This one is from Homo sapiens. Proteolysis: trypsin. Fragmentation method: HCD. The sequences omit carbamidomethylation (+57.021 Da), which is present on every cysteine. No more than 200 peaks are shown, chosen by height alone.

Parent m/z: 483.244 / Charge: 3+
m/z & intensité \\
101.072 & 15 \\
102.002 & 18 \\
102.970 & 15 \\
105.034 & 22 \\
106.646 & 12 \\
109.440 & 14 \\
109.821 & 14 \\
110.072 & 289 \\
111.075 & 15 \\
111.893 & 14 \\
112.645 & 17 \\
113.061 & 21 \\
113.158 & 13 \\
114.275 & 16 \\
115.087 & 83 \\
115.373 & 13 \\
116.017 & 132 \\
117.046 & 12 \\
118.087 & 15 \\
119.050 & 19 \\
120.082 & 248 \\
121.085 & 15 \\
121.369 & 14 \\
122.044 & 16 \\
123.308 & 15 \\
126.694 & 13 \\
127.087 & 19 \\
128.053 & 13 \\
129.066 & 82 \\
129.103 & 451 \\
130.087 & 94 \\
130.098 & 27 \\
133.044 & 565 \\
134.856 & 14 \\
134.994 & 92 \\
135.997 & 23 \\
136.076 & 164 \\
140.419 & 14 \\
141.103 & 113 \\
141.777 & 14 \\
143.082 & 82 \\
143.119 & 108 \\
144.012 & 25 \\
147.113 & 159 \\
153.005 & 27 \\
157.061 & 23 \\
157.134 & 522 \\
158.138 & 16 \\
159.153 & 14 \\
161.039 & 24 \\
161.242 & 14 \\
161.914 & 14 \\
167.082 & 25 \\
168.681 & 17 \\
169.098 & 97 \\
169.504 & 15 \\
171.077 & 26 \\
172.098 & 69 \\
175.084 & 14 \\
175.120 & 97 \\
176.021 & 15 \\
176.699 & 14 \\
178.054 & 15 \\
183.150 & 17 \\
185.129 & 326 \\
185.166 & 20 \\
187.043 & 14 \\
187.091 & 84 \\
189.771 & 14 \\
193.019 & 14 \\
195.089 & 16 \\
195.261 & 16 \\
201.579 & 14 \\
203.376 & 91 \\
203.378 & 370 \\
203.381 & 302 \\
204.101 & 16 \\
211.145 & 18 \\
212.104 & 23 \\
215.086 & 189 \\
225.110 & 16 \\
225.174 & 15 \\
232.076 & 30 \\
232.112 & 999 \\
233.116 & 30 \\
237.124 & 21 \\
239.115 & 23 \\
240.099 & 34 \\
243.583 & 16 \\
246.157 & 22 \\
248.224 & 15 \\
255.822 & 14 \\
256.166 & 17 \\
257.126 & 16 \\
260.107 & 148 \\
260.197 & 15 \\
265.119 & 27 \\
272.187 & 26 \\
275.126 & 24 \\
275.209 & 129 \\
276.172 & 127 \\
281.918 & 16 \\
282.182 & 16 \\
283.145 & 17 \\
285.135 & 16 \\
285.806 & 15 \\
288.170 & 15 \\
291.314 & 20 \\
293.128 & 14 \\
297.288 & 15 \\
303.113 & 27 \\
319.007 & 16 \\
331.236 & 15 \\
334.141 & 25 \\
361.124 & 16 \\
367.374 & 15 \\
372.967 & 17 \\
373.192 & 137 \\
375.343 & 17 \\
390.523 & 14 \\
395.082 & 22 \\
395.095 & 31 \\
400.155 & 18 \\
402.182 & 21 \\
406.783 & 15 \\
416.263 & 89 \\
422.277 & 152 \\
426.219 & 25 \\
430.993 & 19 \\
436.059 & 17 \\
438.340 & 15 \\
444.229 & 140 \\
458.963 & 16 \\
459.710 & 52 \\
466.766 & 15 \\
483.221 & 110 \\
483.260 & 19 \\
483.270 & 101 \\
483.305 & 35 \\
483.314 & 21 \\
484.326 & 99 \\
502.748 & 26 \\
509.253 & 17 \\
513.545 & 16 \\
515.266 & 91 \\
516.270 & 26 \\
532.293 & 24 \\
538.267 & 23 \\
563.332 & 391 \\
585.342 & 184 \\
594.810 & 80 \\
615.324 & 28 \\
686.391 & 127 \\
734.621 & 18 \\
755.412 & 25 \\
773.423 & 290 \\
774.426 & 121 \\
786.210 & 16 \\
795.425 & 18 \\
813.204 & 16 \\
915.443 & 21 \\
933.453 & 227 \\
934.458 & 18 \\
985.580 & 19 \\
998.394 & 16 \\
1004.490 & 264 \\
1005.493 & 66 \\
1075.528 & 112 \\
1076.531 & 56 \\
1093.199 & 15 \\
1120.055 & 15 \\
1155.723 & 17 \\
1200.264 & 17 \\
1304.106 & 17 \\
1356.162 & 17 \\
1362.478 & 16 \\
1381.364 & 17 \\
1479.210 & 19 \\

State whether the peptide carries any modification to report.
No, none to report.

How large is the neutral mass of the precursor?
That works out to 1446.710 Da: (m/z − 1.00728) × 3.

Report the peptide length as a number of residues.
Residues: 12.

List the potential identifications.
- CVLAACSTYFKK (0.99)

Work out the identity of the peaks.
internal AA-CO = 115.087, imm F = 120.082, imm F iso1 = 121.085, y1-H2O = 129.103, y1-NH3 = 130.087, a1 = 133.044, imm Y = 136.076, internal AA = 143.082, y1 = 147.113, internal LA-CO = 157.134, internal LA-CO iso1 = 158.138, internal LA = 185.129, internal AC = 232.076, a2 = 232.112, a2 iso1 = 233.116, internal TY-CO = 237.124, internal LAA = 256.166, b2 = 260.107, internal TY = 265.119, y2 = 275.209, internal FK = 276.172, internal AAC = 303.113, b3 = 373.192, y3 = 422.277, b4-H2O = 426.219, b4 = 444.229, y8^2 = 502.748, b5 = 515.266, b5 iso1 = 516.270, y9^2 = 538.267, y4 = 585.342, y10^2 = 594.810, y5 = 686.391, y6-H2O = 755.412, y6 = 773.423, y6 iso1 = 774.426, y7-H2O = 915.443, y7 = 933.453, y7 iso1 = 934.458, y8 = 1004.490, y8 iso1 = 1005.493, y9 = 1075.528, y9 iso1 = 1076.531

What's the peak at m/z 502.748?
The ion at m/z 502.748 is y8^2, corresponding to the last 8 residues (ACSTYFKK), charge 2+.

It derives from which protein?
Zinc finger and BTB domain-containing protein 14 (ZBTB14, O43829), residues 52 to 63.

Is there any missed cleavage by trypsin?
missed=1; after K11.